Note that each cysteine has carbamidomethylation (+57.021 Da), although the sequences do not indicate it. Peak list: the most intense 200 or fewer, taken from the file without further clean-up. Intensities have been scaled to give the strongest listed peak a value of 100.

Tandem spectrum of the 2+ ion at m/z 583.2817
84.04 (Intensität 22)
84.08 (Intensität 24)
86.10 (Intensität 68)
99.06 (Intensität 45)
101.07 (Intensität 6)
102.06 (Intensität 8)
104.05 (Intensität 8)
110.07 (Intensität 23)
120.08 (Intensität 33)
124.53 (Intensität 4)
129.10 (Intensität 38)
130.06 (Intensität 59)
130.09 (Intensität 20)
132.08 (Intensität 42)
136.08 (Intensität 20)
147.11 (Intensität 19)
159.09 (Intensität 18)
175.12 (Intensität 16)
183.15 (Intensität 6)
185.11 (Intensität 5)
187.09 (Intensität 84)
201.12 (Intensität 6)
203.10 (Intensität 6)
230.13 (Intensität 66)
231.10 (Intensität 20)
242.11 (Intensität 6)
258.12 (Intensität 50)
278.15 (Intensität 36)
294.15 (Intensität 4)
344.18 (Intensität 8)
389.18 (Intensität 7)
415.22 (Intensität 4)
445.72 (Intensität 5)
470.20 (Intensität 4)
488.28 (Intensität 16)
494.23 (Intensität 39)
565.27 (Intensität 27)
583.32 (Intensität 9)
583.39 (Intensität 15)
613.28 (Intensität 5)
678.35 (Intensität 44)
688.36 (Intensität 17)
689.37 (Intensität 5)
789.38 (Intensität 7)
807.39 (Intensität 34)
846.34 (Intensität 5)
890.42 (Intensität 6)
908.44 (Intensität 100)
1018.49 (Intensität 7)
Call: AWTELASEMK
Estimated probability: 99%
Modifications: none; Elemental formula: C51H80N12O17S; Monoisotopic mass: 1164.5485 Da; Mass error: +0.3 ppm; Matched intensity: 61%; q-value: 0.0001; Species: Plasmodium berghei
Ion assignments: 147.11 y1, 278.15 y2, 494.23 y4, 565.27 y5, 678.35 y6, 807.39 y7, 908.44 y8, 258.12 b2, 129.10 y1-H2O, 130.09 y1-NH3, 389.18 y3-H2O, 789.38 y7-H2O, 890.42 y8-H2O, 445.72 y8-H2O 2+, 470.20 b4-H2O, 230.13 a2, 203.10 TE-CO internal, 231.10 TE internal, 344.18 TEL internal, 415.22 TELA internal, 84.04 imm E-H2O, 84.08 imm K-NH3, 86.10 imm L/I, 102.06 imm E, 104.05 imm M, 159.09 imm W

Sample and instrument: Proteolytic enzyme: trypsin. Run on Q Exactive Plus.